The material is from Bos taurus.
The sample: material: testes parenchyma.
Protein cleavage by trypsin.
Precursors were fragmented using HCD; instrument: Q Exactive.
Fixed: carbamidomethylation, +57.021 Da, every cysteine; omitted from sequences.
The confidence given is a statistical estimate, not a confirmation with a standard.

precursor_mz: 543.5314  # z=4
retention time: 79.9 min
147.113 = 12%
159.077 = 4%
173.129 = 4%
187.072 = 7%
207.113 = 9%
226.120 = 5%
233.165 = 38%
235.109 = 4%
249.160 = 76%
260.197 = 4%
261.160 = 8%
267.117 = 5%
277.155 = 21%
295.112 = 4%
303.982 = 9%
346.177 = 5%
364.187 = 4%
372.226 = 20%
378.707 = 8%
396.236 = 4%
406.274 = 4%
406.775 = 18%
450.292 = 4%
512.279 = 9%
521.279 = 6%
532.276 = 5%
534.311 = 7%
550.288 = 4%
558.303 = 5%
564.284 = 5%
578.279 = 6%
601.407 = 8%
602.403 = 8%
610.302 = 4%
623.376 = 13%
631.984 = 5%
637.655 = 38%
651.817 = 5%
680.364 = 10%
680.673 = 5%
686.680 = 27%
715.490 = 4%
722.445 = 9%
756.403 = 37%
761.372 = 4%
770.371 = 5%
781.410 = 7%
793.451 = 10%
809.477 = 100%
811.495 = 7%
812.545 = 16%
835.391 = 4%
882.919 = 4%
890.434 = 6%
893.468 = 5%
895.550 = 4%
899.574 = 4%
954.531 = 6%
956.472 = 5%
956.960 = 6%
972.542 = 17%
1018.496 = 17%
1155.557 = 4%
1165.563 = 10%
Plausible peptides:
1. IFSFDGRDVLQHPTWPQK (0.90)
Calculated monoisotopic mass: 2170.0960 Da
Matched intensity: 29%
Organism: Bos taurus
Measured neutral mass: 2170.096 Da
Stretches of unproven order: S3-D5, G6-Q11, P13-T14, P16-Q17
Interpreted peaks: 147.113 -> y_1+; 233.165 -> a_2+; 261.160 -> b_2+; 372.226 -> y_3+; 378.707 -> y_6++; 521.279 -> y_13+++; 558.303 -> y_4+; 610.302 -> int PTWPQ; 637.655 -> y_16+++; 686.680 -> y_17+++; 756.403 -> y_6+; 781.410 -> y_13++; 893.468 -> y_7+
Apparently also in the isolation window: LYSVSYLLK, charge 2, m/z 543.32; its peaks: 260.197 -> y_2+; 277.155 -> b_2+; 364.187 -> b_3+; 550.288 -> b_5+; 623.376 -> y_5+; 722.445 -> y_6+; 809.477 -> y_7+; 972.542 -> y_8+